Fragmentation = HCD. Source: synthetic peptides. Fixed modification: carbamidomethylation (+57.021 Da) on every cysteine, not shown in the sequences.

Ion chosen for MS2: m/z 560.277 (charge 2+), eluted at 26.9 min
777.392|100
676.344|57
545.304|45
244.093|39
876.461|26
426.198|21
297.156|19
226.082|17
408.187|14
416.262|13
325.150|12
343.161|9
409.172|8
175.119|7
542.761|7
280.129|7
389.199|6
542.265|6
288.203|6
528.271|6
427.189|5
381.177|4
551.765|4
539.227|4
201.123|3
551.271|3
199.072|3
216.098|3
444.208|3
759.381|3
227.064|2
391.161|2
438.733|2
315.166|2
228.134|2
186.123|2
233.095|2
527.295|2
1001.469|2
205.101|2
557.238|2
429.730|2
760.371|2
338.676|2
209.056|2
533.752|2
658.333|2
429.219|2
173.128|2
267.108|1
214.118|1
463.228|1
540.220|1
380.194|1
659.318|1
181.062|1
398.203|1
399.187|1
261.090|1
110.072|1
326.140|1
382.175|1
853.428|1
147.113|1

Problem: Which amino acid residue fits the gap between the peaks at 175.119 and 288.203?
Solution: A residue mass of 113.084, that of leucine or isoleucine (L/I), matches the observed gap of 113.084.

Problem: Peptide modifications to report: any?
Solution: No, none to report.

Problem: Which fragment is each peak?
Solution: 173.13 VT-CO internal | 175.12 y1 | 186.12 NV-CO internal | 201.12 VT internal | 205.10 TM-CO internal | 214.12 NV internal | 216.10 a2 | 226.08 b2-H2O | 227.06 b2-NH3 | 233.10 TM internal | 244.09 b2 | 261.09 ME internal | 288.20 y2 | 315.17 a3 | 325.15 b3-H2O | 338.68 y5(2+) | 343.16 b3 | 380.19 y6-H2O(2+) | 389.20 y6(2+) | 416.26 y3 | 426.20 b4-H2O | 429.73 y7-H2O(2+) | 438.73 y7(2+) | 444.21 b4 | 527.30 y4-H2O | 545.30 y4 | 551.27 precursor-H2O(2+) | 551.77 precursor-NH3(2+) | 557.24 b5-H2O | 658.33 y5-H2O | 659.32 y5-NH3 | 676.34 y5 | 759.38 y6-H2O | 760.37 y6-NH3 | 777.39 y6 | 876.46 y7

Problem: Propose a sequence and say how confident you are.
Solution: ENVTMEQLR, probability 99%

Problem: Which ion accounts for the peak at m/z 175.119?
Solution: The ion at m/z 175.119 is y1, corresponding to the last residue (R), charge 1+.

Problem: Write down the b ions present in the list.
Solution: b2, b3 and b4.

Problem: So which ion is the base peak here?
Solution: Ion y6 is the peak at m/z 777.392: the last 6 residues (TMEQLR), charge 1+.

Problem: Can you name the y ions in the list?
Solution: y1, y2, y3, y4, y5, y6 and y7.